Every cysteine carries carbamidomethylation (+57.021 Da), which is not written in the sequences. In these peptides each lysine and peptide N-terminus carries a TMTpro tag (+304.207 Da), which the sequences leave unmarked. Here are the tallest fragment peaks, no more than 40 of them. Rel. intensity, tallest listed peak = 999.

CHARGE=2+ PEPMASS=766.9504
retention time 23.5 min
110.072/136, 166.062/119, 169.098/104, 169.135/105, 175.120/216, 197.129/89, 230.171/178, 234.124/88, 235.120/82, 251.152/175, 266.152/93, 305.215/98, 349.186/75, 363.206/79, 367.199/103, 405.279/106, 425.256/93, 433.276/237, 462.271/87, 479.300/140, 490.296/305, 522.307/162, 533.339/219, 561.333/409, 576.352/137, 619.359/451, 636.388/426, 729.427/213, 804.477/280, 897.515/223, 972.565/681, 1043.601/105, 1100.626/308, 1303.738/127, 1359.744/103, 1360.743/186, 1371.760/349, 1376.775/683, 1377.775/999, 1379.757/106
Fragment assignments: y1 +R 175.120, y6 636.388, y8 +PA 804.477, y10 +PA 972.565, y11 +A 1043.601, y11++ 522.307, y12 +G 1100.626, b1 +Q 433.276, b2 +G 490.296, b3 +A 561.333, b5 +PA 729.427, b7 +PA 897.515, y4-NH3 425.256, y6-NH3 619.359, a1 405.279, a3 533.339, int(AP) 169.098, int(PAP) 266.152, int(PAPP) 363.206, int(PPPAV) 462.271, cleaved tag 305.215
Leading candidate: QGAPAPAPPPAVR
ID confidence: 0.99
Lower-ranked matches: nothing close
Elemental formula: C63[13C]7H114N18[15N]2O18
Theoretical neutral mass: 1531.8796 Da
Intensity explained: 55%
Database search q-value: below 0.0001
Species: Mus musculus
Residues the ladder does not order: P4-A5, P6-A7, P8-V12

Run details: The sample was sourced from Mus musculus. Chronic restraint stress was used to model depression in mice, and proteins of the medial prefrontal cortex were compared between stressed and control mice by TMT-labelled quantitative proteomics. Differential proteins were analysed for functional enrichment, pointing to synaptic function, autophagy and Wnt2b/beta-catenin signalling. Sample details: material: medial prefrontal cortex. The protease used was trypsin. Data acquired on Orbitrap Fusion Lumos.